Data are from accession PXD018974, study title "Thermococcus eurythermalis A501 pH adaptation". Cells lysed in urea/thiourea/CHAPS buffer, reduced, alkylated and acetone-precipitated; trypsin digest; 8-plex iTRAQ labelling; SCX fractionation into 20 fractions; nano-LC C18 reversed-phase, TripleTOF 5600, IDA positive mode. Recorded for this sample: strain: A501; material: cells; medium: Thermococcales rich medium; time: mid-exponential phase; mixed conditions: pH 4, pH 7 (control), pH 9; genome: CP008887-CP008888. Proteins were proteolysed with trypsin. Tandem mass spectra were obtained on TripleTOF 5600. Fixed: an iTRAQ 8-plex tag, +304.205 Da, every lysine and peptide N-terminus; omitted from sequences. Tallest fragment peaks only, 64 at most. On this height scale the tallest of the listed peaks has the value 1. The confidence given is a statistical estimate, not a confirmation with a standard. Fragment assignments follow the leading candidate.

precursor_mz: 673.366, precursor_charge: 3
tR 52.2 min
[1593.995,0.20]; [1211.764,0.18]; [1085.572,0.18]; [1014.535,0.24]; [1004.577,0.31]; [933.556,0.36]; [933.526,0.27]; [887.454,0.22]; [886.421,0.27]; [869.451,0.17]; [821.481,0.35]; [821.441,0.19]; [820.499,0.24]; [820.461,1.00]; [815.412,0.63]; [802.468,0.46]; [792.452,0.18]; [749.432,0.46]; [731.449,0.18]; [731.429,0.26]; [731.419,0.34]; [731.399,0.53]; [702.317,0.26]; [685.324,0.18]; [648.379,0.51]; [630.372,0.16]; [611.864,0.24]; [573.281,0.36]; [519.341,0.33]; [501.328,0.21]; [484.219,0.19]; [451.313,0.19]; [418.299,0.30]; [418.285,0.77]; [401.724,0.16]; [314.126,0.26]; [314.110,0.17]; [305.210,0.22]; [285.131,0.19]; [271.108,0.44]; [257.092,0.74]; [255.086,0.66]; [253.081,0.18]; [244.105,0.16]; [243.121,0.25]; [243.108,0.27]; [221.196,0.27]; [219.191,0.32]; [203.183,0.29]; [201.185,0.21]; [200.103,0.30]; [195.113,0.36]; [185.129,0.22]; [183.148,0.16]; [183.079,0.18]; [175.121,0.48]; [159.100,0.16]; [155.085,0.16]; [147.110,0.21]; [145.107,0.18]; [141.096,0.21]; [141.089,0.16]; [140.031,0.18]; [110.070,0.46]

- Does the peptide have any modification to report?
  No, none.

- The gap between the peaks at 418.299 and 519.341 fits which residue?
  The observed gap, 101.042, agrees with the residue mass of threonine (T), 101.048.

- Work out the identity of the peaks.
  * 110.070 = imm. H
* 175.121 = y1
* 305.210 = intact tag
* 418.299 = b1
* 501.328 = b2-H2O
* 519.341 = b2
* 573.281 = y4
* 630.372 = b3-H2O
* 648.379 = b3
* 685.324 = y5-NH3
* 702.317 = y5
* 731.429 = b4-H2O
* 749.432 = b4
* 802.468 = b5-H2O
* 815.412 = y6
* 820.461 = b5
* 869.451 = y7-NH3
* 886.421 = y7
* 933.556 = b6
* 1004.577 = b7
* 1014.535 = y8
* 1085.572 = y9

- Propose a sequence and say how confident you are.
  {"LTETALAQALENFHR": 0.99}

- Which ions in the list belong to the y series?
  y1, y4, y5, y6, y7, y8 and y9.

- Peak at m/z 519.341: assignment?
  The signal at m/z 519.341 is annotated b2: the first 2 residues (LT), charge 1+.

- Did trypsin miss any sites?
  No missed cleavages.